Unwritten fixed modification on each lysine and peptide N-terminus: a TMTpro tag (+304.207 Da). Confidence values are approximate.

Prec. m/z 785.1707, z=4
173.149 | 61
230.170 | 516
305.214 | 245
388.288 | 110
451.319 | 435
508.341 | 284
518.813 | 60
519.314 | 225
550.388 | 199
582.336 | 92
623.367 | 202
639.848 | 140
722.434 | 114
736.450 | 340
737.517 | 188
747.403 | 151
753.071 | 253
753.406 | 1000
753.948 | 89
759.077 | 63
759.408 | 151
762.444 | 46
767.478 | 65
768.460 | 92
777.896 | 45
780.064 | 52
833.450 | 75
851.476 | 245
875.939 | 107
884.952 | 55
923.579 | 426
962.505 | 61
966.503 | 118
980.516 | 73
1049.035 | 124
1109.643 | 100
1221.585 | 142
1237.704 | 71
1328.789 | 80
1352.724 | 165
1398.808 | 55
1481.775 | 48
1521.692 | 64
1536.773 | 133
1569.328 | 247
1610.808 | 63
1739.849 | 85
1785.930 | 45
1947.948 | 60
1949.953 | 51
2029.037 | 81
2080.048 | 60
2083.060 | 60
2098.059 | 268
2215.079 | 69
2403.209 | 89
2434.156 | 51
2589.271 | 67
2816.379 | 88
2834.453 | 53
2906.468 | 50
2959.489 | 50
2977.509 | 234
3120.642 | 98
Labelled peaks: 451.319 is y1; 923.579 is b3; 736.450 is y4; 1569.328 is precursor++; 851.476 is y5; 305.214 is intact tag; 550.388 is y2; 737.517 is b1; 1352.724 is b7; 966.503 is y6; 1109.643 is b5; 1739.849 is b10; 2029.037 is y12; 1237.704 is b6; 2215.079 is y14; 1610.808 is b9; 1398.808 is y7; 884.952 is y10-NH3++; 1481.775 is b8; 1785.930 is y10
Interpretation: KADGEQDEEEKDDGEVK
Estimated probability: 0.99
PTMs: only the fixed ones | Calculated mass: 3136.6518 Da | Precursor error: +0.6 ppm | Bonds covered: 13 of 16 | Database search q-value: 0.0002 | Organism: Mus musculus | Order taken from the database: A2-D3, G4-E5, G14-E15

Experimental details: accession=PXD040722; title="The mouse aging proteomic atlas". The sample under study is from Mus musculus. Experimental condition: strain: C57BL/6J; genotype: wild type; mixed in run: ages 6, 15, 24 and 30 months. Proteins were subjected to digestion with trypsin. Spectrometer: Orbitrap Fusion Lumos.